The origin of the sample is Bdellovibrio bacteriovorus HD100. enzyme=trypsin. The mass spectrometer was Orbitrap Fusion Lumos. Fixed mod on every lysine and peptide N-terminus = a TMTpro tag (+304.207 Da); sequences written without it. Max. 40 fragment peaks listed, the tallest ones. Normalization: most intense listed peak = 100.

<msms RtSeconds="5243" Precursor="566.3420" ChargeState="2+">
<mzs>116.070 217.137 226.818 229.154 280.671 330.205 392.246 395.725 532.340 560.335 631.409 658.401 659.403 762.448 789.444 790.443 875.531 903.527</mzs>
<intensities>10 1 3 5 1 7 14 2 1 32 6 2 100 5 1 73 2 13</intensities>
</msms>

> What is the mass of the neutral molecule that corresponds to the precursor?
A neutral mass of 1130.669 Da follows from (m/z − 1.00728) × 2.

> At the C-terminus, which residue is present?
P, that is, proline.

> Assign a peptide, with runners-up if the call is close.
SPAVMLLP - 99%

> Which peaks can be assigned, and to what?
116.070 y1, 229.154 y2, 392.246 b1, 532.340 a3, 560.335 b3, 631.409 a4, 659.403 b4, 762.448 a5, 790.443 b5, 875.531 a6, 903.527 b6

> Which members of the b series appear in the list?
b1, b3, b4, b5 and b6.

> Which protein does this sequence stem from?
PA14 domain-containing protein (Bd3184, Q6MIH4), residues 385 to 392.